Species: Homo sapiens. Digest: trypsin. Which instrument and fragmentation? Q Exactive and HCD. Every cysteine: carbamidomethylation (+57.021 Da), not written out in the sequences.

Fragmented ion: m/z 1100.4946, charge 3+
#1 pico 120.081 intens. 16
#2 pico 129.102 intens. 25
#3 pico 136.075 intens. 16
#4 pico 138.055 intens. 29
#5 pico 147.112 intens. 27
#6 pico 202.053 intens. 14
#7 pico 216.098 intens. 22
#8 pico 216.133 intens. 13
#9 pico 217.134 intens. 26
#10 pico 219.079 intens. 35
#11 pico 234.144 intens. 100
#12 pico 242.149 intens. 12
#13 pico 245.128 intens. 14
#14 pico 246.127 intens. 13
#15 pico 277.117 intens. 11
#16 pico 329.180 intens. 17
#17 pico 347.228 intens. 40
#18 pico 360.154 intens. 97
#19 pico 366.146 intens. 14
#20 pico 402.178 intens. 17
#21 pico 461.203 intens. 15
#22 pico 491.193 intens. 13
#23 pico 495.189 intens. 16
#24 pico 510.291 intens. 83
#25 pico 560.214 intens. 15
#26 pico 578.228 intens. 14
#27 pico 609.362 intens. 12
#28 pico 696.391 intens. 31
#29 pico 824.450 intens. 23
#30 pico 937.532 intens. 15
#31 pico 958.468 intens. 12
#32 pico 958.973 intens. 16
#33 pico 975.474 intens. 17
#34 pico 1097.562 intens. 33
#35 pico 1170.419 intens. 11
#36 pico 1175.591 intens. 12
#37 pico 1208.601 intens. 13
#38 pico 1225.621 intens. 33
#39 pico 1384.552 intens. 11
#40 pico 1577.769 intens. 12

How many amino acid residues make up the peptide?
Length: 28 residues.

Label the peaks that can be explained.
147.112 y1+ +K; 234.144 y2+ +S; 347.228 y3+ +I; 510.291 y4+ +Y; 609.362 y5+ +V; 696.391 y6+ +S; 824.450 y7+ +Q; 937.532 y8+ +I; 1097.562 y9+ +C; 1225.621 y10+ +Q; 958.468 y16++; 219.079 b2+ +AM[Oxidation]; 366.146 b3+ +F; 495.189 b4+ +E; 1170.419 b10+; 1384.552 b12+ +LT; 129.102 y1-H2O+; 216.133 y2-H2O+; 1208.601 y10-NH3+; 216.098 internal SQ; 217.134 internal PF-CO; 242.149 internal IQ; 245.128 internal PF; 277.117 internal FE; 329.180 internal SIQ; 360.154 internal PFD; 402.178 internal IQC; 461.203 internal TPFD; 491.193 internal PFDM; 578.228 internal PFDMS; 120.081 immonium F; 136.075 immonium Y; 958.973 y16++ 13C

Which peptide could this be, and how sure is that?
AM[Oxidation]FESQSEDELTPFDMSIQCIQSVYISK
How sure: 99%